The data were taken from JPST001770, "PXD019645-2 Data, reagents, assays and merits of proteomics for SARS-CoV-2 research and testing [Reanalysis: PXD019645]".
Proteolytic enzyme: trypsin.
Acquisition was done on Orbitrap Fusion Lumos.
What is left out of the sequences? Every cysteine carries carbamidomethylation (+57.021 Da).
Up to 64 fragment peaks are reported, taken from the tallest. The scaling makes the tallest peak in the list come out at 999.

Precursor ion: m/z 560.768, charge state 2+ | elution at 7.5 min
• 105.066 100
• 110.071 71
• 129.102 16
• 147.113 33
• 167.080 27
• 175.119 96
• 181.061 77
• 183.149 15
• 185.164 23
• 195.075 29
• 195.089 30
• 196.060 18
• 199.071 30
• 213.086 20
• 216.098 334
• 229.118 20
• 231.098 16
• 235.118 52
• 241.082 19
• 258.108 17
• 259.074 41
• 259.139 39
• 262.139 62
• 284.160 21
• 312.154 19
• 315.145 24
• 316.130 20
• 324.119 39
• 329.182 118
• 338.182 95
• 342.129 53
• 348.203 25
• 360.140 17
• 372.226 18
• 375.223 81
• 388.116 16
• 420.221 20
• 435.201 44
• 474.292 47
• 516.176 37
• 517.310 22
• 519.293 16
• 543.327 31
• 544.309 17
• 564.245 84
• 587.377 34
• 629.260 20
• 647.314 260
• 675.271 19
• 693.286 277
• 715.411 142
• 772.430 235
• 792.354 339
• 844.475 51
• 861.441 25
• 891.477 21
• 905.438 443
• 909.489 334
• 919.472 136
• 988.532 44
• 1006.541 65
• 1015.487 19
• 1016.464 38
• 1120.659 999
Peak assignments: 175.119 [y1 +R]; 435.201 [y3 +ME]; 564.245 [y4 +E]; 693.286 [y5 +E]; 792.354 [y6 +V]; 905.438 [y7 +L]; 216.098 [b2 +SQ]; 329.182 [b3 +L]; 675.271 [y5-H2O]; 1015.487 [y8-H2O]; 1016.464 [y8-NH3]; 199.071 [b2-NH3]; 312.154 [b3-NH3]
Plausible peptides:
#1 SQLVEEMER (0.99)
Elemental formula: C45H77N13O18S; Monoisotopic mass: 1119.5230 Da; Explained intensity: 34%; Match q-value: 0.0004; Measured neutral mass: 1119.521 Da; Residues the ladder does not order: S1-Q2, M7-E8